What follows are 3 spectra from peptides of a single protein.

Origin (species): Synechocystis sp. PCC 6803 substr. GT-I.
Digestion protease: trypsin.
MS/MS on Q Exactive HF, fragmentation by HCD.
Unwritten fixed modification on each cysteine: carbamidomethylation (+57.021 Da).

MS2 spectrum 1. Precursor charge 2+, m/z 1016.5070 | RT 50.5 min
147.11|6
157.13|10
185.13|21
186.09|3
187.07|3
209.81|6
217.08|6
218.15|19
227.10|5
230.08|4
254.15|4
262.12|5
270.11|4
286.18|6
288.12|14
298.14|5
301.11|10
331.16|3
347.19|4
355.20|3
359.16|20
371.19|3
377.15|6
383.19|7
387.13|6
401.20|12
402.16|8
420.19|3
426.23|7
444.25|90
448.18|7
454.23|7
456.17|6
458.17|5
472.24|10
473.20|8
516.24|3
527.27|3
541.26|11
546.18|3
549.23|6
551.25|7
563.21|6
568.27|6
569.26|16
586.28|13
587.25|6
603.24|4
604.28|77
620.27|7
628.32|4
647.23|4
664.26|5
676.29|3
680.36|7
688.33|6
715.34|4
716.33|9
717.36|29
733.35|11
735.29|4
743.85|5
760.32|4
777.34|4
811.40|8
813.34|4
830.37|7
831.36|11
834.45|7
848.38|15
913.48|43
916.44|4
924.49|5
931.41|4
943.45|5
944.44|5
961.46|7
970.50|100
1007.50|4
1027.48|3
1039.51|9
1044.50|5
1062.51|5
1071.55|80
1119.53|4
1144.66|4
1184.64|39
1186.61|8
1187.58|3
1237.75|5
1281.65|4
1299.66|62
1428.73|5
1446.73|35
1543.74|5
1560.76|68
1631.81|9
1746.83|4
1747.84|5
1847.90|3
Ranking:
- IATDANFDLTGPVICPEAK: high
Ions assigned:
970.50  y9
444.25  y4
1071.55  y10
604.28  y5
1560.76  y14
1299.66  y12
913.48  y8
1184.64  y11
1446.73  y13
717.36  y6
185.13  b2
359.16  internal-ATDA
218.15  y2
569.26  b6-NH3
848.38  b8
288.12  internal-ATD
586.28  b6
401.20  b4
733.35  b7
831.36  b8-NH3
301.11  internal-DAN
157.13  a2
472.24  b5
716.33  b7-NH3
1631.81  y15
402.16  internal-TDAN
454.23  b5-H2O
448.18  internal-DANF
426.23  y4-H2O
830.37  b8-H2O
383.19  b4-H2O
961.46  b9
286.18  b3
147.11  y1
217.08  internal-TD
568.27  b6-H2O
587.25  y5-NH3
377.15  internal-NFD
387.13  internal-CPE
298.14  internal-PEA
1062.51  b10
262.12  internal-NF
1044.50  b10-H2O
1543.74  y14-NH3
944.44  b9-NH3
1747.84  y16 M+1
227.10  internal-PE
943.45  b9-H2O
458.17  internal-CPEA
1428.73  b14
270.11  internal-ATD-H2O
715.34  b7-H2O
1007.50  prec-H2O++
347.19  y3
1746.83  y16
1281.65  y12-H2O
1119.53  b11
254.15  internal-GPV
355.20  internal-TGPV
186.09  internal-AN
187.07  internal-DA
1847.90  y17

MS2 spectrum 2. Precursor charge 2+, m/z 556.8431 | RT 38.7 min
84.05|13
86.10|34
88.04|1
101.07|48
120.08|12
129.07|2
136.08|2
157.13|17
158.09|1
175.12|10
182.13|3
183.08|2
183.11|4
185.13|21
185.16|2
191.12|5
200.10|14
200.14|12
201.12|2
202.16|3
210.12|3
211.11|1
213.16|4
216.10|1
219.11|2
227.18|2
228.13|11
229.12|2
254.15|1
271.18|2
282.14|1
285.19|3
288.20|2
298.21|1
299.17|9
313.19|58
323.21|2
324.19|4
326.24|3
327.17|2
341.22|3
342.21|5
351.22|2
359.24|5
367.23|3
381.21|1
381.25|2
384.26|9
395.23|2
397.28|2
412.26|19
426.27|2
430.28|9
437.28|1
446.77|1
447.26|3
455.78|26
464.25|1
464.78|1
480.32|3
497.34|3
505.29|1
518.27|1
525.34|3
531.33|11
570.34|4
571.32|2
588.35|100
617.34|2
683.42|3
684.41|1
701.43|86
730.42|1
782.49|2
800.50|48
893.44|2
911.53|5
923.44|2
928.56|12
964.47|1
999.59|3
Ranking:
- LAQVLGTAALR: high
Ions assigned:
588.35  y6
701.43  y7
313.19  b3
101.07  Imm-Q
800.50  y8
86.10  Imm-L/I
455.78  y9-H2O++
185.13  b2
412.26  b4
157.13  a2
200.10  internal-AQ
84.05  Imm-Q-NH3
928.56  y9
200.14  internal-QV-CO
228.13  internal-QV
531.33  y5
175.12  y1
384.26  a4
299.17  internal-AQV
430.28  y4
911.53  y9-NH3
359.24  y3
342.21  y3-NH3
213.16  internal-VL
570.34  y6-H2O
999.59  y10
525.34  b5
341.22  internal-QVL
497.34  a5
285.19  a3
288.20  y2
351.22  y7++
271.18  y2-NH3
395.23  b4-NH3
185.16  internal-VL-CO
782.49  y8-H2O
571.32  y6-NH3
684.41  y7-NH3
464.78  y9++
158.09  y1-NH3

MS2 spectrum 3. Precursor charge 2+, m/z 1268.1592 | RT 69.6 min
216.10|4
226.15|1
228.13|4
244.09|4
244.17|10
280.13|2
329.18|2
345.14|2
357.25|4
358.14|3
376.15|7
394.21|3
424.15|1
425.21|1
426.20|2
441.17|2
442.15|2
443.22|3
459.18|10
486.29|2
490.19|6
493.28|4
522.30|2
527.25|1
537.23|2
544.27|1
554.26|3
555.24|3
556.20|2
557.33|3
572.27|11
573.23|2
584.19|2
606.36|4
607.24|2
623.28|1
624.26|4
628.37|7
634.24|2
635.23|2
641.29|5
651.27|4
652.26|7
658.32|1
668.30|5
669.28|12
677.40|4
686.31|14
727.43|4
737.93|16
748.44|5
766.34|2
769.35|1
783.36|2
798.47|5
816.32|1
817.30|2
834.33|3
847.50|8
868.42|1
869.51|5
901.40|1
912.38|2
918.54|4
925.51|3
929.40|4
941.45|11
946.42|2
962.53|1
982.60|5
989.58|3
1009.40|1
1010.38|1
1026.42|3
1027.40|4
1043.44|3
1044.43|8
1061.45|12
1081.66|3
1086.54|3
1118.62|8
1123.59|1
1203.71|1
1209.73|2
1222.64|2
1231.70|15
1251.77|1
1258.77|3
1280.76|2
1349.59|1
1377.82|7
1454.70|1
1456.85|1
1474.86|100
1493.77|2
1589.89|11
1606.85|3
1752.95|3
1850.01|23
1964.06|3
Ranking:
- LNTNENPYDPPAQVLAAVAAELPK: high
Ions assigned:
1474.86  y15
1850.01  y18
737.93  y15++
686.31  b6
669.28  b6-NH3
1061.45  b9
1589.89  y16
572.27  b5
459.18  internal-NTNE
244.17  y2
1044.43  b9-NH3
628.37  y6
1377.82  y14
376.15  internal-PYD
490.19  internal-NPYD
668.30  b6-H2O
869.51  y9
982.60  y10
798.47  y8
606.36  internal-PPAQVL
493.28  internal-PPAQV
727.43  y7
244.09  internal-NE
357.25  y3
929.40  b8-NH3
228.13  b2
216.10  internal-NT
1752.95  y17
1964.06  y19
555.24  b5-NH3
358.14  internal-NEN
925.51  y18++
394.21  internal-PPAQ
1081.66  y11
554.26  b5-H2O
443.22  b4
1043.44  b9-H2O
557.33  y5
329.18  b3
1209.73  y12
345.14  internal-TNE
946.42  b8
426.20  b4-NH3
486.29  y4
1280.76  y13
766.34  b7-NH3
783.36  b7
226.15  y2-H2O
544.27  a5
1456.85  y15-H2O
658.32  a6
425.21  b4-H2O

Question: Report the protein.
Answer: Histidinol-phosphate aminotransferase (hisC, P73807).

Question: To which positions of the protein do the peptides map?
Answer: LNTNENPYDPPAQVLAAVAAELPK (28-51), IATDANFDLTGPVICPEAK (126-144), LAQVLGTAALR (241-251).

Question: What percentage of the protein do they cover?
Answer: 54/349 residues (15%).